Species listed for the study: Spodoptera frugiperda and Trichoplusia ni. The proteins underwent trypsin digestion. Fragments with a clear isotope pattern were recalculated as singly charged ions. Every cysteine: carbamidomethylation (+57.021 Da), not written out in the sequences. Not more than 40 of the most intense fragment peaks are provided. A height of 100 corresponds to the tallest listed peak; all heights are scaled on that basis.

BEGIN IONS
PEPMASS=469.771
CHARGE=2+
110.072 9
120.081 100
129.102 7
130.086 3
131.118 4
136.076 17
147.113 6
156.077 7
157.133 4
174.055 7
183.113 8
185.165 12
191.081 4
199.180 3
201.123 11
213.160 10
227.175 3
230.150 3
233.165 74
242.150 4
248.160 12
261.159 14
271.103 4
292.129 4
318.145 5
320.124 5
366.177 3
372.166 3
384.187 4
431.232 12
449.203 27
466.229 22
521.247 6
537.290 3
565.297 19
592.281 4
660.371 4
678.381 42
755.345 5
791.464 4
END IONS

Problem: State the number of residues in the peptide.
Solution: It has 7 residues.

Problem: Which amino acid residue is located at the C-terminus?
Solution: Lysine [K].

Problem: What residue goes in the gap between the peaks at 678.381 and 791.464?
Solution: The gap equals 113.083 and corresponds to leucine or isoleucine (L/I), which has a residue mass of 113.084.

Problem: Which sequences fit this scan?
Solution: FILVW(+31.99)TK
Reliability: fairly confident
Not ruled out: none

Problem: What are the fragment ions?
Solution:
* 120.081 = immonium F
* 129.102 = y1-H2O
* 130.086 = y1-NH3
* 147.113 = y1
* 185.165 = int LV-CO
* 199.180 = int IL-CO
* 213.160 = int LV
* 227.175 = int IL
* 230.150 = y2-H2O
* 233.165 = a2
* 248.160 = y2
* 261.159 = b2
* 292.129 = int W(+31.99)T-CO
* 318.145 = int VW(+31.99)
* 320.124 = int W(+31.99)T
* 449.203 = y3-NH3
* 466.229 = y3
* 565.297 = y4
* 660.371 = y5-H2O
* 678.381 = y5
* 791.464 = y6

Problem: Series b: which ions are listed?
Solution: b2.

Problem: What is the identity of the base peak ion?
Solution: mz=120.081; ion=immonium F; description=the immonium ion of phenylalanine

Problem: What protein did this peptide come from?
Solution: SFRICE_008488 (LOC118268267, A0A2H1WUQ7, Spodoptera frugiperda), residues 50 to 56 (not unique: other genes encoding it, 1).

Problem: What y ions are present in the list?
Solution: y1, y2, y3, y4, y5 and y6.